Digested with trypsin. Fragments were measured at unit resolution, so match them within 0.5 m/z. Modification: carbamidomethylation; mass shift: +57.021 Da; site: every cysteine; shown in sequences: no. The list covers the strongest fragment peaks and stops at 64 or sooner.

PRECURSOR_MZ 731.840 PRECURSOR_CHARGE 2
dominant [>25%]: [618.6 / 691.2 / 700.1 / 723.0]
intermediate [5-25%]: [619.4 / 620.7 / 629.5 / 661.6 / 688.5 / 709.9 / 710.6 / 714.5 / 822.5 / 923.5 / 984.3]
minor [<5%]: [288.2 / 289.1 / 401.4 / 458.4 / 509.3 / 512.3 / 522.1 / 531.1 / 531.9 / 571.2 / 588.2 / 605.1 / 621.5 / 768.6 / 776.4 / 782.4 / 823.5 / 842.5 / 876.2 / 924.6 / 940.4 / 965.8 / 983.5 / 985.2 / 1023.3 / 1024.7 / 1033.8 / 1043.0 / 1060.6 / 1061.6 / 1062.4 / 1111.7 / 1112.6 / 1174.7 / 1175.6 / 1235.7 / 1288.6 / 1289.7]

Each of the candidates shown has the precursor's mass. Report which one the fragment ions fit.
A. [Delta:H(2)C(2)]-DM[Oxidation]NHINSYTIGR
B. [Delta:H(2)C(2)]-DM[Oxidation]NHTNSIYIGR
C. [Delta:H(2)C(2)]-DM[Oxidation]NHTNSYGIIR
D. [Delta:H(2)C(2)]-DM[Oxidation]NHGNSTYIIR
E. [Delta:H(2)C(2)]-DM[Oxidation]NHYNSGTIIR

C - [Delta:H(2)C(2)]-DM[Oxidation]NHTNSYGIIR.

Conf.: 85%
Peak identities:
288.2: y2
458.4: y4
822.5: y7
923.5: y8
1060.6: y9
531.1: y9^2
661.6: y11^2
1175.6: b10
1288.6: b11
512.3: a4
723.0: precursor-H2O^2
823.5: y7 iso1
924.6: y8 iso1
1061.6: y9 iso1
1289.7: b11 iso1